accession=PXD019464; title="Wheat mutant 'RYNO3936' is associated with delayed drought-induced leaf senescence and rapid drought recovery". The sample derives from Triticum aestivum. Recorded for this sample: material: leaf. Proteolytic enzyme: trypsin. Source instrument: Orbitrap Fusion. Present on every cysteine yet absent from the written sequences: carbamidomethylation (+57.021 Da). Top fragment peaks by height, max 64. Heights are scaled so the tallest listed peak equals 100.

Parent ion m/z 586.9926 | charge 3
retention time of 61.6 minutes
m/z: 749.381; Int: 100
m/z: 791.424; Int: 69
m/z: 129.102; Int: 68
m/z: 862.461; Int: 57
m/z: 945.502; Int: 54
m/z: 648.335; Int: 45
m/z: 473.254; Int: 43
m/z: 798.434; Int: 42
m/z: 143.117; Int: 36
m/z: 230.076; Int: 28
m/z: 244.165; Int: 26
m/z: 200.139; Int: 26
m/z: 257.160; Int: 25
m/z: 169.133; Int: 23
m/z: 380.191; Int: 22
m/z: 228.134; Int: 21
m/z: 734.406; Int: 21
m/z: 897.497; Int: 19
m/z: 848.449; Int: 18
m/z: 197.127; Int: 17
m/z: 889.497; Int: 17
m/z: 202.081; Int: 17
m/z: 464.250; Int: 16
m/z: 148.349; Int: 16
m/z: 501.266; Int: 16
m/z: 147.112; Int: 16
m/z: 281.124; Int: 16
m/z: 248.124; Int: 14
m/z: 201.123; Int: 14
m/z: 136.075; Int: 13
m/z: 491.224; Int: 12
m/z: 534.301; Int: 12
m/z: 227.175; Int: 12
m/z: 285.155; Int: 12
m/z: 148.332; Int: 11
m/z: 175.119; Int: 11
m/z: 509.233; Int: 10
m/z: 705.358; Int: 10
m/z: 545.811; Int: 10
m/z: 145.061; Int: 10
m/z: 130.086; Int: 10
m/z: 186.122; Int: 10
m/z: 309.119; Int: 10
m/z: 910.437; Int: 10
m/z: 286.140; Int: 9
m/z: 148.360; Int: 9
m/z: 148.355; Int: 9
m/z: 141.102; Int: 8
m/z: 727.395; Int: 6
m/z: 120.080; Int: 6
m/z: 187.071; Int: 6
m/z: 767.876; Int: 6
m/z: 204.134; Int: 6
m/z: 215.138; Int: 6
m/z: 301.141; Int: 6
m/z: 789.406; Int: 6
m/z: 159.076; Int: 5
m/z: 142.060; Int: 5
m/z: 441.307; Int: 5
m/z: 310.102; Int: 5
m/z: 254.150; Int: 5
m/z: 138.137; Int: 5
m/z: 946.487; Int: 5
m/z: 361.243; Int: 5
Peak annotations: 147.112 [y1] | 361.243 [y3] | 734.406 [y7] | 791.424 [y8] | 862.461 [y9] | 727.395 [b6] | 798.434 [b7] | 897.497 [b8] | 129.102 [y1-H2O] | 130.086 [y1-NH3] | 202.081 [internal-GGS] | 228.134 [internal-VAG] | 285.155 [internal-VAGG] | 286.140 [internal-DAV]
Peptide: LKELQDAVAGGSTQTIK
Confidence: 90%
Formula: C75H131N21O27
Cleavages seen: 7 of 16
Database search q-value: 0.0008
Observed mass: 1757.956 Da
Stretches of unproven order: L1-D6, G11-Q14, T15-I16